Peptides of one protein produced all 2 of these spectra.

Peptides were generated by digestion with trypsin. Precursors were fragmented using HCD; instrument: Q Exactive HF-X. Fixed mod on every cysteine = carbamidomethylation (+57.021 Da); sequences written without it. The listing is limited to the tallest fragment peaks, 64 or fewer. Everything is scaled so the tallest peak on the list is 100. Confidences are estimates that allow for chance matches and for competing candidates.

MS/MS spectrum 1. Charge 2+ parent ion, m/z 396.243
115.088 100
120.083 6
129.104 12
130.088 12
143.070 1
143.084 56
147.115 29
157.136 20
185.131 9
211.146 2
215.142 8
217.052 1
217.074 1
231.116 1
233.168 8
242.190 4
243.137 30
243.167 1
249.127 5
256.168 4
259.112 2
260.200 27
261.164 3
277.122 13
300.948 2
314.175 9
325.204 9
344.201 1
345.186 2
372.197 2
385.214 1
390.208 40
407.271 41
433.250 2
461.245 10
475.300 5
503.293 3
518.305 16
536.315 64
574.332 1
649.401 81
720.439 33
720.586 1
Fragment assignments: 147.115 -> y1 +K | 260.200 -> y2 +I | 407.271 -> y3 +F | 536.315 -> y4 +E | 649.401 -> y5 +I | 325.204 -> y5^2 | 720.439 -> y6 +A | 143.084 -> b2 +AA | 256.168 -> b3 +I | 385.214 -> b4 +E | 129.104 -> y1-18 | 130.088 -> y1-17 | 242.190 -> y2-18 | 518.305 -> y4-18 | 115.088 -> a2 | 157.136 -> int(AI-28) | 185.131 -> int(AI) | 215.142 -> int(IE-28) | 233.168 -> int(FI-28) | 243.137 -> int(IE) | 249.127 -> int(EF-28) | 259.112 -> int(EF-18) | 261.164 -> int(FI) | 277.122 -> int(EF) | 314.175 -> int(AIE) | 372.197 -> int(IEF-18) | 390.208 -> int(IEF) | 461.245 -> int(AIEF) | 503.293 -> int(IEFI) | 120.083 -> imm F
Possible identities:
- AAIEFIK - 99%

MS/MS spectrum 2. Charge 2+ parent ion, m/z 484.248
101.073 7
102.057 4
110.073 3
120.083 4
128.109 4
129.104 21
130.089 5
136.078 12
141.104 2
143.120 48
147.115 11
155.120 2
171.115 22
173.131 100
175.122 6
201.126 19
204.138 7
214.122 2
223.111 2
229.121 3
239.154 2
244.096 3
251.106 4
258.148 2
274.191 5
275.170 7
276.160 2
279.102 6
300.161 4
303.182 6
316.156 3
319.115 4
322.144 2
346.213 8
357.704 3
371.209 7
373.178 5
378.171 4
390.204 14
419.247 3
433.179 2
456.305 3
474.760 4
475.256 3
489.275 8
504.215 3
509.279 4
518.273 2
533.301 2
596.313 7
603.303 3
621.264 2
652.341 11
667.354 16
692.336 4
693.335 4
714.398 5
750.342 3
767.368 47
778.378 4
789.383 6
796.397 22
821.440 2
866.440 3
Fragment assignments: 147.115 -> y1 +K | 276.160 -> y2 +E | 390.204 -> y3 +N | 489.275 -> y4 +V | 652.341 -> y5 +Y | 767.368 -> y6 +D | 866.440 -> y7 +V | 201.126 -> b2 +TV | 316.156 -> b3 +D | 692.336 -> b6 +YVN | 129.104 -> y1-18 | 130.089 -> y1-17 | 258.148 -> y2-18 | 373.178 -> y3-17 | 750.342 -> y6-17 | 173.131 -> a2 | 214.122 -> int(VN) | 244.096 -> int(NE) | 251.106 -> int(DY-28) | 279.102 -> int(DY) | 378.171 -> int(VDY) | 102.057 -> imm E | 136.078 -> imm Y
Possible identities:
- TVDYVNEK - 99%

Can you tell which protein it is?
Glucose-6-phosphate isomerase (pgi, A0A1D2LA04, Brochothrix thermosphacta).

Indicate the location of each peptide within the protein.
AAIEFIK (90-96), TVDYVNEK (357-364).

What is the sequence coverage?
Sequence coverage is 3% (15 of 450 residues).